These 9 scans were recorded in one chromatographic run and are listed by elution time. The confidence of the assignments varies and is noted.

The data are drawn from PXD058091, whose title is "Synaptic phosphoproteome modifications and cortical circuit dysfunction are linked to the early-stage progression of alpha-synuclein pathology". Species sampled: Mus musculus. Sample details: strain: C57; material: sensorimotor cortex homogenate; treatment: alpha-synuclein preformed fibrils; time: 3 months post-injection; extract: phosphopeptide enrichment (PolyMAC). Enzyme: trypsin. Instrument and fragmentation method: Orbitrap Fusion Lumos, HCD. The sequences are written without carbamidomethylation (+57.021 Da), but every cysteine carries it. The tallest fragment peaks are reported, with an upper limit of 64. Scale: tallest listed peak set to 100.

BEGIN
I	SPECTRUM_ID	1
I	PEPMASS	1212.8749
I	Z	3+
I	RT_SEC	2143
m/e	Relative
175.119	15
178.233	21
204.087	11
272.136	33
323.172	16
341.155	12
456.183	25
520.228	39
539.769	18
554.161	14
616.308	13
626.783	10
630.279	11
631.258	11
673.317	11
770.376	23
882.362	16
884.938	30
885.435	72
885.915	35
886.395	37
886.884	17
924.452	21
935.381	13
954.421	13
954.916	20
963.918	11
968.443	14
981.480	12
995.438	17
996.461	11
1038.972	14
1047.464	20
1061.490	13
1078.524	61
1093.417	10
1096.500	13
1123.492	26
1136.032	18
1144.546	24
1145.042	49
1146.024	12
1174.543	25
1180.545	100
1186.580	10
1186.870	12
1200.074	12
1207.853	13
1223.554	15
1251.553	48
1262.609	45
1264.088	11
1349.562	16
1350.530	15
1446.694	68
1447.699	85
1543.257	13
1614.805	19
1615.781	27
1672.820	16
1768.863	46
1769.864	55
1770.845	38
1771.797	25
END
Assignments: 175.119 y1 | 272.136 b2 | 323.172 internal-PGPA | 341.155 b3-H3PO4 | 456.183 b4-H3PO4 | 520.228 internal-PGGHGN | 539.769 y12++ | 554.161 b4 | 616.308 y6 | 673.317 y7 | 770.376 y8 | 882.362 b8-H3PO4 | 884.938 y20++ | 924.452 y10 | 981.480 y11 | 995.438 b9-H3PO4 | 1061.490 y12-NH3 | 1078.524 y12 | 1093.417 b9 | 1123.492 b10-H3PO4 | 1136.032 y26-NH3++ | 1144.546 y26++ | 1145.042 y26++ M+1 | 1200.074 y27-NH3++ | 1251.553 b11-H3PO4 | 1262.609 y14 | 1264.088 y28-NH3++ | 1446.694 y16 | 1447.699 y16 M+1 | 1614.805 y18 | 1768.863 y20 | 1769.864 y20 M+1
Putative peptide: RDS(+79.97)DMASHIQQPGGHGNPGPAPSPSPGPGPGPGASER, 0.95
Mods: phosphorylation on S3
Stretches of unproven order: R1-D2, S3-D4, M5-I9, P12-N17, P18-G19, P20-A21, P22-S23, P24-S25, P28-G29, P32-E36

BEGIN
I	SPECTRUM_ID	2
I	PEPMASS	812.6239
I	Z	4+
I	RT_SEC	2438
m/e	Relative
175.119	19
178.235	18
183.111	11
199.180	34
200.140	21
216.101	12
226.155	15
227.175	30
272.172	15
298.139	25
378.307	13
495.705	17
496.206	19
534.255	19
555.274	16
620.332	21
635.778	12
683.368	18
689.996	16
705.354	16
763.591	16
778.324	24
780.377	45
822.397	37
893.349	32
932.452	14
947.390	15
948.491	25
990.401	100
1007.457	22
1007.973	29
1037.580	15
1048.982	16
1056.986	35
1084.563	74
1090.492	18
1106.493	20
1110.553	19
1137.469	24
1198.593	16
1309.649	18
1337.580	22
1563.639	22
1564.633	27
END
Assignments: 175.119 y1 | 183.111 b2-NH3 | 200.140 b2 | 298.139 internal-PEA | 495.705 y8++ | 496.206 y8++ M+1 | 534.255 y4 | 555.274 internal-PKEEA | 683.368 internal-PKEEAK | 778.324 y6 | 893.349 y7 | 990.401 y8 | 1137.469 y9 | 1563.639 y13 | 1564.633 y13 M+1
Putative peptide: AKPLS(+79.97)PEAQPKEEAKPEAEFPDEDEETR, 0.90
Mods: phosphorylation on S5
Stretches of unproven order: A1-K2, P3-K15, P16-E19, E23-D24, E25-T27

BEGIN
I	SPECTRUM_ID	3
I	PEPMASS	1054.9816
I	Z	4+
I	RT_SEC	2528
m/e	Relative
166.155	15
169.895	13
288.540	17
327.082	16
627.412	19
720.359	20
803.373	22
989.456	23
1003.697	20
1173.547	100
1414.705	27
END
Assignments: 720.359 y7 | 803.373 b8-H2O | 989.456 y10 | 1173.547 y12 | 1414.705 y14
Putative peptide: NPGSTNHIPFHEDSPCGSQNSSEHSVIKPSPGDSSGNLSR, 0.60 or anything else, 0.40

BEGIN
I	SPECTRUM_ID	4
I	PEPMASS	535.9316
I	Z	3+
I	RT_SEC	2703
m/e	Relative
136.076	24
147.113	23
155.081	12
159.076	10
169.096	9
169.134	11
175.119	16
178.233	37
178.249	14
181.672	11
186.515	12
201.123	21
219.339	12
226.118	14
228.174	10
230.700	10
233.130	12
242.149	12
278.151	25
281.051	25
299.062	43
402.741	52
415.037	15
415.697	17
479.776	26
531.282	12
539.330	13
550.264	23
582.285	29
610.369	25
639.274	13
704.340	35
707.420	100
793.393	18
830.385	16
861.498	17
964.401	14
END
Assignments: 175.119 y1 | 226.118 internal-APG | 402.741 y8++ | 479.776 y10++ | 539.330 y5 | 550.264 b7-H3PO4 | 610.369 y6 | 704.340 b9-H3PO4 | 707.420 y7 | 861.498 y9
Putative peptide: GSPS(+79.97)PAAPGPPAGPLPR, 0.55 or GS(+79.97)PSPAAPGPPAGPLPR, 0.35
These differ only in where the modification sits.

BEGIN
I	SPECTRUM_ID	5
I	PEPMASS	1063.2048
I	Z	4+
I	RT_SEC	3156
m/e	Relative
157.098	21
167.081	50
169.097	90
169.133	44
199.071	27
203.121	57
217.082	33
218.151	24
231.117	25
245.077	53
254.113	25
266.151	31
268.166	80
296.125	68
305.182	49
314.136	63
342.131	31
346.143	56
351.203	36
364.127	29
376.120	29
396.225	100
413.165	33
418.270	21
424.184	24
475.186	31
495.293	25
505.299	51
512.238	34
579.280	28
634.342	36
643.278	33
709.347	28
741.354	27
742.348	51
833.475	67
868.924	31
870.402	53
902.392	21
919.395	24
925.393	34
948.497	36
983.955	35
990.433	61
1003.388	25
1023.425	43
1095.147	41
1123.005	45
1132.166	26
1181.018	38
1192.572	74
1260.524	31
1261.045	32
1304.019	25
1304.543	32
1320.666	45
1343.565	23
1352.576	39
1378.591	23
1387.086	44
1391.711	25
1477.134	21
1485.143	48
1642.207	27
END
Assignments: 169.097 internal-PA | 199.071 internal-SE-H2O | 203.121 a2 | 217.082 internal-SE | 218.151 y2 | 231.117 b2 | 245.077 internal-DE | 268.166 internal-PAV | 296.125 internal-PSE-H2O | 305.182 y3 | 314.136 internal-PSE | 342.131 internal-DEP | 346.143 b3 | 364.127 internal-PVS(+79.97) | 376.120 internal-MDE | 396.225 internal-PAVQ | 413.165 internal-DEPA | 418.270 y4 | 475.186 b4 | 505.299 y5 | 634.342 y6 | 643.278 b6 | 742.348 b7 | 833.475 y8 | 868.924 y16++ | 870.402 b8 | 948.497 y9 | 983.955 y18++ | 1123.005 y20++ | 1192.572 y11 | 1260.524 y22++ | 1320.666 y12 | 1343.565 y24-H2O++ | 1352.576 y24++ | 1387.086 y25-H3PO4++ | 1391.711 y13 | 1485.143 y27-H3PO4++
Putative peptide: VMDEPAVQPSEPVS(+79.97)PSCDYDTETDEAKEDDAKESLSAK, 0.85 or VMDEPAVQPSEPVSPS(+79.97)CDYDTETDEAKEDDAKESLSAK, 0.10
These differ only in where the modification sits.
Mods: phosphorylation on S14
Stretches of unproven order: V1-M2, P5-A6, P9-S14, P15-S16, C17-D18, Y19-D20, T21-E22, T23-E25, E28-D29, A31-K32, A37-K38

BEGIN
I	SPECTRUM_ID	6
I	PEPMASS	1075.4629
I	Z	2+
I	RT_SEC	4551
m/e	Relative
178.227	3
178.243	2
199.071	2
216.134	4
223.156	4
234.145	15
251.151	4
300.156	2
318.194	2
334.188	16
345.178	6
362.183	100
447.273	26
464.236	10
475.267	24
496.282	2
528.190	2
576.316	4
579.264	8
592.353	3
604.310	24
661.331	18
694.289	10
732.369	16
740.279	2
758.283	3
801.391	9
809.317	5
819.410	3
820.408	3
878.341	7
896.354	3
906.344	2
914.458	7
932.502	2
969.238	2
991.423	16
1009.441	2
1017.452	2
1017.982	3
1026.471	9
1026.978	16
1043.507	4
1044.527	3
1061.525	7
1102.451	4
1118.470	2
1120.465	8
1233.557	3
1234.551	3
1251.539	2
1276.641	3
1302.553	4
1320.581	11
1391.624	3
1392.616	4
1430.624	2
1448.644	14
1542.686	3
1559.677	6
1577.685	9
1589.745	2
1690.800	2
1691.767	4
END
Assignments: 216.134 y2-H2O | 223.156 internal-LH-CO | 234.145 y2 | 251.151 internal-LH | 300.156 internal-IEG | 334.188 a3 | 345.178 y3-H2O | 362.183 b3 | 447.273 a4 | 464.236 y4 | 475.267 b4 | 576.316 a5 | 579.264 y5 | 604.310 b5 | 661.331 b6 | 694.289 y6 | 732.369 b7 | 801.391 b8-H2O | 809.317 y7 | 878.341 y8-H3PO4 | 991.423 y9-H3PO4 | 1026.471 precursor-H3PO4++ | 1026.978 precursor-H3PO4++ M+1 | 1061.525 b10 | 1120.465 y10-H3PO4 | 1233.557 y11-H3PO4 | 1234.551 y11-H3PO4 M+1 | 1320.581 y12-H3PO4 | 1391.624 y13-H3PO4 | 1392.616 y13-H3PO4 M+1 | 1448.644 y14-H3PO4 | 1577.685 y15-H3PO4
Putative peptide: (-17.03)-QLHIEGASLELS(+79.97)DDDTESK, 0.98
Mods: cyclisation to pyroglutamate on the N-terminus and phosphorylation on S12
Stretches of unproven order: Q1-H3, S8-E10, L11-S12, T16-E17, S18-K19

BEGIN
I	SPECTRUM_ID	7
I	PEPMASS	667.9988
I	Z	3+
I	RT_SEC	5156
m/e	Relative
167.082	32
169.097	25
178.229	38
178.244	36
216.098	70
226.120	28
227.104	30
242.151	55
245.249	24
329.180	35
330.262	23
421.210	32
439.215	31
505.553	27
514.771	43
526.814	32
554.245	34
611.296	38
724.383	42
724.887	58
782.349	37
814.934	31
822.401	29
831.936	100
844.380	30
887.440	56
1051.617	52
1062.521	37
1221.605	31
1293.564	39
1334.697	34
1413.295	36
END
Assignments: 216.098 internal-QS | 242.151 b2 | 329.180 b3 | 421.210 y3-H2O | 439.215 y3 | 554.245 y4 | 611.296 y10-H3PO4++ | 724.383 y12-H3PO4++ | 724.887 b12++ | 782.349 y6 | 831.936 y14-H3PO4++ | 1221.605 y10-H3PO4 | 1334.697 y11-H3PO4
Putative peptide: LQSQLLS(+79.97)IEKEVDEYK, 0.99
Mods: phosphorylation on S7
Stretches of unproven order: L1-Q2, Q4-K10, E11-V12, E14-K16

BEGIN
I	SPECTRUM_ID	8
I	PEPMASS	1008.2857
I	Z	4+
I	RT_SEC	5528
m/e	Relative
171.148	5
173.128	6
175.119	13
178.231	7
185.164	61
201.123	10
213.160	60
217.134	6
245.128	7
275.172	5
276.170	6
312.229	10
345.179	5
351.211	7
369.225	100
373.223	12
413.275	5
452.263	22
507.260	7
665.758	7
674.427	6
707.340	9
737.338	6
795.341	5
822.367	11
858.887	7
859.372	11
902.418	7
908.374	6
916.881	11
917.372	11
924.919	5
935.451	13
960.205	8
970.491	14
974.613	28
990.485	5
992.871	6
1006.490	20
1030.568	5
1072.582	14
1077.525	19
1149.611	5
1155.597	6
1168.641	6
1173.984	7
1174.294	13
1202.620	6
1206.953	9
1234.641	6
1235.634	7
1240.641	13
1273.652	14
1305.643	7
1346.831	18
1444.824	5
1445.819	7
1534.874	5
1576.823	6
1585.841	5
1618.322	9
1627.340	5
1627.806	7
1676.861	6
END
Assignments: 173.128 internal-VT-CO | 175.119 y1 | 185.164 a2 | 201.123 internal-VT | 213.160 b2 | 217.134 internal-PF-CO | 245.128 internal-PF | 276.170 internal-FK | 312.229 b3 | 351.211 y3-H2O | 369.225 y3 | 373.223 internal-PFK | 413.275 b4 | 452.263 y4-H3PO4 | 974.613 y9-H3PO4 | 1072.582 y9 | 1149.611 y30+++ | 1234.641 b23-NH3++ | 1346.831 y12-H3PO4 | 1444.824 y12 | 1445.819 y12 M+1 | 1676.861 b31++
Putative peptide: IVVTGNNEDISFSRPADLDLIQSTPFKPLALKT(+79.97)PPR, 0.90
Mods: phosphorylation on T33
Stretches of unproven order: I1-V2, G5-N6, N7-T24, P25-K27, P28-L31, K32-T33

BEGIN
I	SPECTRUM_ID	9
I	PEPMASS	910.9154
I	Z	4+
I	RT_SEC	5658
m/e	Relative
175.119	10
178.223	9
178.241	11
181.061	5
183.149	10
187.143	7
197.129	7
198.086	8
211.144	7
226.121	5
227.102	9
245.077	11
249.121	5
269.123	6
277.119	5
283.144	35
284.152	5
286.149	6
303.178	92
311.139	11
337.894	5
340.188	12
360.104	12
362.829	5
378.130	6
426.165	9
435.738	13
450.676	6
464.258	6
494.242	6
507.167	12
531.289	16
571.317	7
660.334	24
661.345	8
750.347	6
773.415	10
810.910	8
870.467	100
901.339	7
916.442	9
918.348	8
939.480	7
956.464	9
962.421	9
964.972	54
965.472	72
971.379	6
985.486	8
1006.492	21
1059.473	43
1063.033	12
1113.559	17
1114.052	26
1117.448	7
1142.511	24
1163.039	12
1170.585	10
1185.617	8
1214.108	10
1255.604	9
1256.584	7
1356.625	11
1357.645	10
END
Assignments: 175.119 y1 | 183.149 internal-PL-CO | 211.144 internal-PL | 245.077 internal-DE | 249.121 internal-FT | 277.119 internal-EF | 283.144 a2 | 286.149 y2-NH3 | 303.178 y2 | 311.139 b2 | 340.188 internal-PLE | 360.104 internal-DDE | 378.130 internal-FDD | 426.165 b3 | 435.738 y7++ | 531.289 y4 | 660.334 y5 | 773.415 y6 | 870.467 y7 | 916.442 y15++ | 918.348 b7 | 956.464 y16-NH3++ | 964.972 y16++ | 965.472 y16++ M+1 | 971.379 b8-H2O | 985.486 y8 | 1006.492 y17-H3PO4++ | 1063.033 y18-H3PO4++ | 1113.559 y19-H3PO4++ | 1114.052 y19-H3PO4++ M+1 | 1117.448 b9 | 1185.617 y10
Putative peptide: YFDDEFTAQSITIT(+79.97)PPDRYDSLDPLELDQR, 0.99
Mods: phosphorylation on T14
Stretches of unproven order: Y1-F2, D4-T7, A8-Q9, S10-T14, P16-D20, S21-L22, L27-D28